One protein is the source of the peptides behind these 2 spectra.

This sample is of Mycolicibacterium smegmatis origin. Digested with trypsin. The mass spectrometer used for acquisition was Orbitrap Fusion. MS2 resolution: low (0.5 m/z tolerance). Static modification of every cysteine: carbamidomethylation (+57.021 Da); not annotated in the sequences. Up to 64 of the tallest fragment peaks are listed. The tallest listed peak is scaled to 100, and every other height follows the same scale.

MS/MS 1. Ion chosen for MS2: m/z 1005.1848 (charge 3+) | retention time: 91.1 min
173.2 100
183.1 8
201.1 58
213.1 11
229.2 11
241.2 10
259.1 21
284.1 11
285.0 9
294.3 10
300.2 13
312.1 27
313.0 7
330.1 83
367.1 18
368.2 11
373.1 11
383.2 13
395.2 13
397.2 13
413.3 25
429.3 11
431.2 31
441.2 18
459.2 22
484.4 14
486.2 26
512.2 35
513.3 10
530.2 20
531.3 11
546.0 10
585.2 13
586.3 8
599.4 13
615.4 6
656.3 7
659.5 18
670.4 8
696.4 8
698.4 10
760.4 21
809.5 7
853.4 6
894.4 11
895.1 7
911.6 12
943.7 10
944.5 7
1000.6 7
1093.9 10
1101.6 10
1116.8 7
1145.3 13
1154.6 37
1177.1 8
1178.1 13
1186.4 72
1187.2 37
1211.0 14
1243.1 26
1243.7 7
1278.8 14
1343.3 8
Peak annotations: y3 431.2; y5 659.5; y6 760.4; y9 1101.6; y16^2+ 894.4; y17^2+ 943.7; y22^2+ 1186.4; y23^2+ 1243.1; b2 201.1; b3 330.1; b4 459.2; b5 530.2; b23^2+ 1178.1; y3-H2O 413.3; y22-H2O^2+ 1177.1; b2-H2O 183.1; b3-H2O 312.1; b4-H2O 441.2; b5-H2O 512.2; a2 173.2; b5-H2O isotope 513.3
Ranked matches:
* TVEEAIGEADIVITATGNKDIITLDHM[+15.9949]K (secure, 99%)

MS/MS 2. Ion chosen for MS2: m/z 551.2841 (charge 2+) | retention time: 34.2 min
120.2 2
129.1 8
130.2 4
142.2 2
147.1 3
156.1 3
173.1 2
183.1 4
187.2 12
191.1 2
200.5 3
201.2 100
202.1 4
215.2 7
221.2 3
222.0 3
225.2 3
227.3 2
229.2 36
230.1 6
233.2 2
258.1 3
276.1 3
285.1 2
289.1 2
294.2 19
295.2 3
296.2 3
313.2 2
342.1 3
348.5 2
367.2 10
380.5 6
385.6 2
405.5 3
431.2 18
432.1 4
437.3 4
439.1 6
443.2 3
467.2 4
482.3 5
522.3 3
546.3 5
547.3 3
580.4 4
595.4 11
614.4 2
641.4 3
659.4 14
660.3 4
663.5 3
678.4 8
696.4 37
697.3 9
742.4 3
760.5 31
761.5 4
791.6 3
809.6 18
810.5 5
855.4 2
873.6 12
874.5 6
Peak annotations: y1 147.1; y2 294.2; y3 431.2; y4 546.3; y5 659.4; y6 760.5; y7 873.6; y7^2+ 437.3; b2 229.2; b4 443.2; y1-H2O 129.1; y5-H2O 641.4; y6-H2O 742.4; a2 201.2; y3 isotope 432.1; y5 isotope 660.3; y6 isotope 761.5; y7 isotope 874.5
Ranked matches:
* DIITLDHM[+15.9949]K (secure, 99%)

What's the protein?
Adenosylhomocysteinase (ahcY, A4ZHR8).

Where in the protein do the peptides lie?
TVEEAIGEADIVITATGNKDIITLDHMK (314-341), DIITLDHMK (333-341).

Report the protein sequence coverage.
28 of 485 amino acid residues (6%).